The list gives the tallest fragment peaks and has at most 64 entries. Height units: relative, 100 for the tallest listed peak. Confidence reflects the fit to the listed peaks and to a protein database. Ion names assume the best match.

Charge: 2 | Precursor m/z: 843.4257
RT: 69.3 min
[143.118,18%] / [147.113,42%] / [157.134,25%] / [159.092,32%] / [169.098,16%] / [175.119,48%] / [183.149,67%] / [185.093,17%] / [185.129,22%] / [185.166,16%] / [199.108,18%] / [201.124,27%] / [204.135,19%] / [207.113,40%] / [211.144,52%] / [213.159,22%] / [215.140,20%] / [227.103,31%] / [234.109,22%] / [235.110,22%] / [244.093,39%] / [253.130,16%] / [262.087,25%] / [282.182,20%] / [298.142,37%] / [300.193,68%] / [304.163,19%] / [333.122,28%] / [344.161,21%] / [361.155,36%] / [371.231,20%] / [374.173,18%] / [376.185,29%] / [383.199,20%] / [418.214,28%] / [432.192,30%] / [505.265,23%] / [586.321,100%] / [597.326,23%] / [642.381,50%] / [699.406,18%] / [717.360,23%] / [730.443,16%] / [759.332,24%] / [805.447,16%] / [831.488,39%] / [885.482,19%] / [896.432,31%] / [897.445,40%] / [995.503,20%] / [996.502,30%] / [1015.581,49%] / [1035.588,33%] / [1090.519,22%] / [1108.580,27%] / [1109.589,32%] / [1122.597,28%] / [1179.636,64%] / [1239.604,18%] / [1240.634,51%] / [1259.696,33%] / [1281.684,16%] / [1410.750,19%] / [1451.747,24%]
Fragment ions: 175.119 = y1+ +R, 304.163 = y2+ +E, 730.443 = y6+, 831.488 = y7+ +T, 1035.588 = y9+ +GF, 1122.597 = y10+ +S, 1179.636 = y11+ +G, 1451.747 = y15+, 235.110 = b2+ +SF, 717.360 = y15-H2O++, 207.113 = a2+
Putative peptide: SFGGGTGSGFTSLLLER
Certainty: 99%
Molecular formula: C74H116N20O25
Mass error: -3.1 ppm
Explained intensity: 19%
Backbone bonds with an ion: 8 of 16
Precursor neutral mass: 1684.837 Da
Order not shown by the fragments: S1-F2, G3-T6, G9-F10, S12-L15

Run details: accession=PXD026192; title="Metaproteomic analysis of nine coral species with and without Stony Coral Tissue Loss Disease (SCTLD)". Coral skeleton with tissue was lysed in 5% SDS by brushing and tip sonication, then reduced (DTT), alkylated (CAA) and trypsin-digested on micro S-traps; label-free bottom-up LC-MS/MS on an Orbitrap Fusion Lumos. Experimental condition: organism: Diploria labyrinthiformis; material: coral nubbin (tissue with skeleton). Digested with trypsin. Instrument = Orbitrap Fusion Lumos.